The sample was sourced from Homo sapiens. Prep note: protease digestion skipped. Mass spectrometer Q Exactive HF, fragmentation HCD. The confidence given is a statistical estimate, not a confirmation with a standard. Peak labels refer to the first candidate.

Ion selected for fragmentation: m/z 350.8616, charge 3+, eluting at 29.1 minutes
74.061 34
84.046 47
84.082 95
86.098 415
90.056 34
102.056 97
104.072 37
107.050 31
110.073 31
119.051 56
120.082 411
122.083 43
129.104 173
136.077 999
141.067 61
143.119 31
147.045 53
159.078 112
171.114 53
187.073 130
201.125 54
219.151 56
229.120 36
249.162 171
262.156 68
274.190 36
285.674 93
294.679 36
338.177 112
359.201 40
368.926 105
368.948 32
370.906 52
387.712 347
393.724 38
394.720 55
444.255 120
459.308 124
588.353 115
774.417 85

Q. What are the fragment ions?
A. 274.19 -> y2, 459.31 -> y4, 588.35 -> y5, 294.68 -> y5(2+), 359.20 -> y6(2+), 774.42 -> y7, 387.71 -> y7(2+), 444.26 -> y8(2+), 285.67 -> y5-H2O(2+), 249.16 -> a2, 143.12 -> internal-LG-CO, 159.08 -> internal-GE-CO, 171.11 -> internal-LG, 187.07 -> internal-GE, 84.05 -> E-H2O immonium, 84.08 -> K-NH3 immonium, 86.10 -> L/I immonium, 102.06 -> E immonium, 136.08 -> Y immonium

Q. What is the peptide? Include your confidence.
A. YLGEEGKRV [99%]

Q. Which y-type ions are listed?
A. y2, y4, y5, y6, y7 and y8.

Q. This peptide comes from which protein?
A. N-terminal Xaa-Pro-Lys N-methyltransferase 1 (NTMT1, Q9BV86), residues 103 to 111.

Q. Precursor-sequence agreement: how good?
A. With a calculated m/z of 350.8575, the error comes to +11.8 ppm.

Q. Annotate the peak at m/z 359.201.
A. The peak at m/z 359.201 is the ion y6(2+), which here means the last 6 residues (EEGKRV), charge 2+.